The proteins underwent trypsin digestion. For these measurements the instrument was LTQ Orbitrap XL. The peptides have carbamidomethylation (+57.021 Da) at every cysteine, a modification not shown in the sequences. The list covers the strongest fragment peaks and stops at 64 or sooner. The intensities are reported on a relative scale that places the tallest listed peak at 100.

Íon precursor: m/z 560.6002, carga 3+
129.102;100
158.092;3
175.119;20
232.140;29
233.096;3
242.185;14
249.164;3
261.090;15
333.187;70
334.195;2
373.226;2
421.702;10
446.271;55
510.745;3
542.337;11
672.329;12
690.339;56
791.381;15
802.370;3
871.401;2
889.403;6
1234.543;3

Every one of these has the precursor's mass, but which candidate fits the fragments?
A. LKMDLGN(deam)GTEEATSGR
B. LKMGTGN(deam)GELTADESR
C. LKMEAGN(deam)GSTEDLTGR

Choose C, LKMEAGN(deam)GSTEDLTGR.

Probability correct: 85%
Assigned peaks:
y3: 333.187
y6: 690.339
y4: 446.271
y2: 232.140
y1: 175.119
internal ME: 261.090
y7: 791.381
b2: 242.185
y6-H2O: 672.329
b9: 889.403
internal ME-CO: 233.096
y1-NH3: 158.092
b8: 802.370
b3: 373.226
b9-H2O: 871.401